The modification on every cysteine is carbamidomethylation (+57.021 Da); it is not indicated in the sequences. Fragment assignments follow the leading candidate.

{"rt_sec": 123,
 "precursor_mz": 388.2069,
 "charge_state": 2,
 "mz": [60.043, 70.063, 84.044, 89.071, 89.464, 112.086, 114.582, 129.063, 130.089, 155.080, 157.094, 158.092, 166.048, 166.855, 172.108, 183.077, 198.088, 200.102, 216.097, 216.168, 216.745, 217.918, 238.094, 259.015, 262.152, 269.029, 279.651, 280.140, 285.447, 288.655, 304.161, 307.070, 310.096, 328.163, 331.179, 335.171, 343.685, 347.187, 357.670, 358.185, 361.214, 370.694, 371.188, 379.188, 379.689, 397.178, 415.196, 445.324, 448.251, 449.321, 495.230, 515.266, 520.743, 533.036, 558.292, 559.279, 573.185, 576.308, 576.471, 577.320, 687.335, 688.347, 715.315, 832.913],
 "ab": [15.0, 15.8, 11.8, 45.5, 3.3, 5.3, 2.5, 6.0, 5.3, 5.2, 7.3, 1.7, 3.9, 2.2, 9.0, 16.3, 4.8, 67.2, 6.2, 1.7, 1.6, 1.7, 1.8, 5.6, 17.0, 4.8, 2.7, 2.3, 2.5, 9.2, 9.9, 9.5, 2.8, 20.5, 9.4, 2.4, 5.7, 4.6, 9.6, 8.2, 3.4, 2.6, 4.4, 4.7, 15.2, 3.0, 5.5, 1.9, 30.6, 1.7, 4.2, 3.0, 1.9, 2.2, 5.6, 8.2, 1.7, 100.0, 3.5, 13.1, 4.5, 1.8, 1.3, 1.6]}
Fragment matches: y2 = 262.152 | y3 = 361.214 | y4 = 448.251 | y5 = 576.308 | y5++ = 288.655 | b2 = 200.102 | b3 = 328.163 | b4 = 415.196 | y1-NH3 = 158.092 | y5-H2O = 558.292 | y5-NH3 = 559.279 | y5-H2O++ = 279.651 | y5-NH3++ = 280.140 | y6-NH3 = 687.335 | y6-H2O++ = 343.685 | b2-NH3 = 183.077 | b4-H2O = 397.178 | a2 = 172.108 | p-NH3++ = 379.689 | int(QS-H2O) = 198.088 | int(QS) = 216.097 | imm S = 60.043 | imm Q-NH3 = 84.044 | imm R-NH3 = 112.086
ID: AQQSVSR (fairly confident)
Elemental formula: C30H54N12O12
Calculated monoisotopic mass: 774.3984 Da
Explained intensity: 62%
Bond coverage: 4 of 6
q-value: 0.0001
Source protein: PHA granule-associated protein PhaP (phaP, I3R9Z2)
Taxon: Haloferax mediterranei
Observed mass: 774.399 Da
Order taken from the database: A1-Q2, S6-R7

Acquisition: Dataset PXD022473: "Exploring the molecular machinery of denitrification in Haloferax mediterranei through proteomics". Source species: Haloferax mediterranei ATCC 33500. Sample conditions: strain: R-4 (ATCC 33500); material: membrane fraction (detergent micelles); genotype: wild type; treatment: anaerobic with 50 mM nitrate (denitrifying); time: 6 days anaerobic incubation; medium: 20% salt water with 0.5% yeast extract; extract: Triton X-100 solubilised membrane proteins; method: reversed-phase peptide LC, positive ESI QTOF, Auto MS/MS. Protein cleavage by trypsin. The spectra were recorded with CID fragmentation.